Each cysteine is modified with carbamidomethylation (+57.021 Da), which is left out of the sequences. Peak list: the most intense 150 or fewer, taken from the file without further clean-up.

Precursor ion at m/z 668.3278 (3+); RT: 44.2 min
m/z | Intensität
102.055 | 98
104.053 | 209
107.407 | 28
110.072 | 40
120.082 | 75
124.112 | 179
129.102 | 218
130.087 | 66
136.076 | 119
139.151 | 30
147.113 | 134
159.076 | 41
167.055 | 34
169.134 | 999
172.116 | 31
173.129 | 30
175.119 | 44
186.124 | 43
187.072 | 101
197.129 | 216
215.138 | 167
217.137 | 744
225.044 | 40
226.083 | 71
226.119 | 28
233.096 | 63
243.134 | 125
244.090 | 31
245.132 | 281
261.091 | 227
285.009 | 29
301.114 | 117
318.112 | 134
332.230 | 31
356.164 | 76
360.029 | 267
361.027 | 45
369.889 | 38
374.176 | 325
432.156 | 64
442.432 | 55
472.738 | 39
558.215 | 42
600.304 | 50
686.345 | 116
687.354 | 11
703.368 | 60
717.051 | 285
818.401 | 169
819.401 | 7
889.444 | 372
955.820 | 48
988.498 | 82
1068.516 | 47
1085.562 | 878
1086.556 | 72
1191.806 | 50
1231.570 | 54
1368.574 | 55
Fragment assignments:
y1 +K	147.113
y3 +GK	332.230
y6 +QNE	703.368
y7 +D	818.401
y8 +A	889.444
y9 +V	988.498
y10 +P	1085.562
y11²⁺ +N	600.304
b2 +IM	245.132
b3 +E	374.176
y1-H2O	129.102
y1-NH3	130.087
y6-NH3	686.345
y10-NH3	1068.516
b3-H2O	356.164
a2	217.137
GE-CO internal	159.076
PV-CO internal	169.134
GK internal	186.124
GE internal	187.072
PV internal	197.129
EL-CO internal	215.138
ME-CO internal	233.096
EL internal	243.134
ME internal	261.091
GEN internal	301.114
MGE internal	318.112
MGEN internal	432.156
E immonium	102.055
M immonium	104.053
y6-NH3 13C	687.354
y7 13C	819.401
y10 13C	1086.556
Interpretation: IMELMGENPVADQNEGKK
Match confidence: 99%
Other contenders: none
Calculated monoisotopic mass: 2001.9500 Da | Precursor error: +5.8 ppm | Bond coverage: 10 of 17 | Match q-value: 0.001 | Residues the ladder does not order: I1-M2, L4-E7, Q13-E15, G16-K17

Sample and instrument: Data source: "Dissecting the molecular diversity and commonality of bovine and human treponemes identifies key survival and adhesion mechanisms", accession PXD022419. The sample: material: cell pellet. Digestion enzyme: trypsin. The measurements were made on Q Exactive.